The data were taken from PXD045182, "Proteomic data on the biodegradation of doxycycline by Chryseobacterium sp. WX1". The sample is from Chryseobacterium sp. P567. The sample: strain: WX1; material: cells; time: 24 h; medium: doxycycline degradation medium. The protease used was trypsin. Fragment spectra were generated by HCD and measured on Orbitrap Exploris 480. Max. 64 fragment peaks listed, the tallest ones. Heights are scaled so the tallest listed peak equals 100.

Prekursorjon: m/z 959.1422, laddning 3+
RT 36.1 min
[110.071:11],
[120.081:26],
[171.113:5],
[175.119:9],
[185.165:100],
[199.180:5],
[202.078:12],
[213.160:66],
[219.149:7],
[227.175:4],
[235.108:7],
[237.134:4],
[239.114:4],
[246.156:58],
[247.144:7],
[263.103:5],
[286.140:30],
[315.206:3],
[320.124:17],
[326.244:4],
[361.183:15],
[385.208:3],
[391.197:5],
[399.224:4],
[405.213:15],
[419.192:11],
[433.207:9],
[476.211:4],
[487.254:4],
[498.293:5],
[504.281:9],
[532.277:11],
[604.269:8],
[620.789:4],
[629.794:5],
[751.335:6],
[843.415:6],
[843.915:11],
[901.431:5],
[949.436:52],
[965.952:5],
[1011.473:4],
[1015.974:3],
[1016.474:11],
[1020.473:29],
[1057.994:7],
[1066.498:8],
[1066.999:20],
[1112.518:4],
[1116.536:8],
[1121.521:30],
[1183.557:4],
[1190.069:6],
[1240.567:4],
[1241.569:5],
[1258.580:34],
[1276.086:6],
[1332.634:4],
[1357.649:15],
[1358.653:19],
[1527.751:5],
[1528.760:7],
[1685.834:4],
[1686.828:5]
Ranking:
1) VILGDFVTTEDGTGIVHTAPTFGADDAR (confidence 99%)
Modifications: none; Formula: C126H195N33O44; Calculated mass: 2874.4036 Da; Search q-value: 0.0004; Observed mass: 2874.405 Da; Order taken from the database: V1-I2, G4-D5, F6-V7, T9-D11, G12-T13, G14-I15, P20-T21, G23-A24
Fragment annotation: imm(H) = 110.071, imm(F) = 120.081, int. LG = 171.113, y1 = 175.119, a2 = 185.165, int. IL-28 = 199.180, b2 = 213.160, int. FV-28 = 219.149, int. IL = 227.175, int. DF-28 = 235.108, int. VH = 237.134, int. HT = 239.114, y2 = 246.156, int. FV = 247.144, int. DF = 263.103, int. LGD = 286.140, int. GDF = 320.124, b3 = 326.244, y3 = 361.183, int. ILGD = 399.224, int. GDFV = 419.192, int. LGDF = 433.207, y4 = 476.211, b5 = 498.293, y6 = 604.269, y12-18^2 = 620.789, y12^2 = 629.794, y7 = 751.335, y17^2 = 843.415, y17^2 13C = 843.915, y9 = 949.436, y20^2 = 1015.974, y10 = 1020.473, y21-17^2 = 1057.994, y21^2 = 1066.498, y21^2 13C = 1066.999, y11 = 1121.521, y12-18 = 1240.567, y12-18 13C = 1241.569, y12 = 1258.580, y13 = 1357.649, y13 13C = 1358.653, y15 = 1527.751, y15 13C = 1528.760, y17 = 1685.834, y17 13C = 1686.828